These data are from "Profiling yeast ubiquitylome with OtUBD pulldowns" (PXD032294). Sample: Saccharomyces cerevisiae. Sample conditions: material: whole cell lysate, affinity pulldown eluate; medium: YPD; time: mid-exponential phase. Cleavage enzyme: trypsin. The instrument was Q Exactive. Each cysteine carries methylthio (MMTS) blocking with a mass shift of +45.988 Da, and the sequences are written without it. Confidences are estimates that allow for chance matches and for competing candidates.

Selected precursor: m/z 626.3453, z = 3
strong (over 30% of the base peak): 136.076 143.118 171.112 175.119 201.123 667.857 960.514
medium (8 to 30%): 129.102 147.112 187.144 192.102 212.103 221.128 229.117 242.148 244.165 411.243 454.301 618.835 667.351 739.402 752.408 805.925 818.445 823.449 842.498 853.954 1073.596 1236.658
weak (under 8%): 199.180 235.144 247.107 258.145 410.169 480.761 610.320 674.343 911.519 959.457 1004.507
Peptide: GIASALQYLHANNIVHR [99%]
Molecular formula: C83H133N27O23
Source protein: Serine/threonine-protein kinase KIN2 (KIN2, P13186)
Measured neutral mass: 1876.014 Da
Order not shown by the fragments: G1-I2, S4-A5, L6-Q7, N12-I14, V15-H16
Labelled peaks: 136.08: immonium Y, 143.12: a2, 171.11: b2, 175.12: y1, 242.15: b3, 411.24: y3, 480.76: y8²⁺, 610.32: y10-NH3²⁺, 618.84: y10²⁺, 674.34: y11-NH3²⁺, 739.40: y12²⁺, 752.41: y6, 818.45: y14²⁺, 823.45: y7, 853.95: y15²⁺, 960.51: y8, 1073.60: y9, 1236.66: y10